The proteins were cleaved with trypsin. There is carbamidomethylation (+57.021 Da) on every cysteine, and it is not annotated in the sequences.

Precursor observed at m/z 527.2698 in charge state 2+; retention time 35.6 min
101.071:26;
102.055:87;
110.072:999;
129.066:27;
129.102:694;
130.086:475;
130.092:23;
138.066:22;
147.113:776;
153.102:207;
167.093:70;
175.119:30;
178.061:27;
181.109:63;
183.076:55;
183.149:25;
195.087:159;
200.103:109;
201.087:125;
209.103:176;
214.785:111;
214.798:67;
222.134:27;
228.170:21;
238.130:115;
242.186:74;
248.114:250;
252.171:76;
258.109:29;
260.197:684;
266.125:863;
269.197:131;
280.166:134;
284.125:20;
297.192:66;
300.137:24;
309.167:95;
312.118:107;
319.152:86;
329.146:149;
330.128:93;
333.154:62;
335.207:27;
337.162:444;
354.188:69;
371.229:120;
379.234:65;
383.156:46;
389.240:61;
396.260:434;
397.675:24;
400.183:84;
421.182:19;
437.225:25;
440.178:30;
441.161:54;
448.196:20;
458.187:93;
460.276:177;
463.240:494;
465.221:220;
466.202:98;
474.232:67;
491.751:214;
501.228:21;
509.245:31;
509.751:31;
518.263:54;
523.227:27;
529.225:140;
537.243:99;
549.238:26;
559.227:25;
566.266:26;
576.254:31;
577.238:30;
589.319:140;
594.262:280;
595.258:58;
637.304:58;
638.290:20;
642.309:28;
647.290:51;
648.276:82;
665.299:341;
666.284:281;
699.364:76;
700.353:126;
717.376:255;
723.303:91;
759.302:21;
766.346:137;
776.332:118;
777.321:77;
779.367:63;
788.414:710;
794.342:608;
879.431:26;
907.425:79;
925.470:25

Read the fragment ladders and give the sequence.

The precursor's neutral mass is 1052.525 Da, given m/z 527.2698 and charge 2+.

From a start of water plus a proton (19.018), the y ions read from the C-terminal end:
y1 147.113: +128.095 = K
y2 260.197: +113.084 = L/I
y3 389.240: +129.043 = E
y4 460.276: +71.036 = A
y5 589.319: +129.043 = E
y6 717.376: +128.057 = Q
y7 788.414: +71.038 = A
y8 925.470: +137.056 = H
From the end of the y ladder to the whole peptide (MH+): 128.06 = a gap, perhaps Q, or A + G

b series, N-terminal residue first, counted from a proton (1.007):
b? 129.066: +128.059 = a gap, perhaps Q, or A + G
b? 266.125: +137.059 = H
b? 337.162: +71.037 = A
b? 465.221: +128.059 = Q
b? 594.262: +129.041 = E
b? 665.299: +71.037 = A
b? 794.342: +129.043 = E
b? 907.425: +113.083 = L/I
What is left from the last b ion to MH+ less water: 128.10 = K

These steps get as far as [128.059 Da]HAQEAELK, leaving the gaps open. Mass does not tell L from I, so L stands for either.

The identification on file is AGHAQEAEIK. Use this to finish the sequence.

Gap 128.059 -> AG (128.059)
The peptide's calculated mass is 1052.525 Da.

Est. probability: 99%
Fragment ions: imm H 110.072 | b3 266.125 | y1 147.113 | y7 788.414 | y1-H2O 129.102 | y2 260.197 | b8 794.342 | y8²⁺ 463.240 | y1-NH3 130.086 | b4 337.162 | b7 665.299 | b6 594.262 | y6 717.376 | b3-H2O 248.114 | b5 465.221 | y9²⁺ 491.751 | y4 460.276 | HA internal 209.103 | GH internal 195.087 | AQE internal 329.146 | y5 589.319 | a8 766.346 | y6-NH3 700.353 | EA internal 201.087 | y3-H2O 371.229 | b8-H2O 776.332 | a3 238.130 | AQ internal 200.103 | EAE-H2O internal 312.118 | HAQE internal 466.202 | a4 309.167 | QEAE internal 458.187 | EAE internal 330.128 | imm E 102.055 | b4-H2O 319.152 | AQEA internal 400.183 | b7-NH3 648.276 | b9 907.425 | b8-NH3 777.321 | y6-H2O 699.364 | y2-H2O 242.186 | GH-CO internal 167.093 | HA-CO internal 181.109 | b7²⁺ 333.154 | y3 389.240 | a7 637.304 | EA-H2O internal 183.076 | precursor-H2O²⁺ 518.263 | b7-H2O 647.290 | b6-H2O 576.254 | b6-NH3 577.238 | QE internal 258.109 | b2 129.066 | a9 879.431 | a6 566.266 | a2 101.071 | y8 925.470 | a5 437.225 | b8²⁺ 397.675 | b5-NH3 448.196